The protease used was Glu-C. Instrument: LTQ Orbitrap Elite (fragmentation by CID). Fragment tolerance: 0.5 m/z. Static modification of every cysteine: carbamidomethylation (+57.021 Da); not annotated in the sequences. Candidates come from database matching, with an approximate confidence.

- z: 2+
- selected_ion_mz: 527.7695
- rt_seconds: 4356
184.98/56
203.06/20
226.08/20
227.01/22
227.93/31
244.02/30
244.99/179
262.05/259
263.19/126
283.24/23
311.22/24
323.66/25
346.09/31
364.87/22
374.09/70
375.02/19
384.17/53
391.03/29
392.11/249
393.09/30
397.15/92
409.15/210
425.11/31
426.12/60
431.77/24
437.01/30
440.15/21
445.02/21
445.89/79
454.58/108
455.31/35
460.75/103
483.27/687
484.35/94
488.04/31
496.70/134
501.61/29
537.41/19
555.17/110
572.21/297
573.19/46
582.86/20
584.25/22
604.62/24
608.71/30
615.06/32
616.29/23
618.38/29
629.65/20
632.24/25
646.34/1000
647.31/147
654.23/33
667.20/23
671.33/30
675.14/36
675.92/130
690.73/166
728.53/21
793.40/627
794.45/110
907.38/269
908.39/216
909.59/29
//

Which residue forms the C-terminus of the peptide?
E = glutamate.

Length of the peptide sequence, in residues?
Number of residues: 8.

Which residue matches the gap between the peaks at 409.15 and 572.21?
A gap of 163.06 fits tyrosine (Y), residue mass 163.06.

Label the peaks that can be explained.
y2 +NE = 262.05, y3 +F = 409.15, y4 +Y = 572.21, y5 +V = 671.33, b3 +RLN = 384.17, b4 +V = 483.27, b5 +Y = 646.34, b6 +F = 793.40, b6++ = 397.15, b7 +N = 907.38, y2-H2O = 244.02, y2-NH3 = 244.99, y3-H2O = 391.03, y3-NH3 = 392.11, y4-NH3 = 555.17, y5-NH3 = 654.23, a4 = 455.31, a5 = 618.38, y3-NH3 M+1 = 393.09, b4 M+1 = 484.35, y4 M+1 = 573.19, b5 M+1 = 647.31, b6 M+1 = 794.45

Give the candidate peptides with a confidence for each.
RLNVYFNE (prob. 0.99)

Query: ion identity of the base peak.
That peak, m/z 646.34, is b5: the first 5 residues (RLNVY), charge 1+.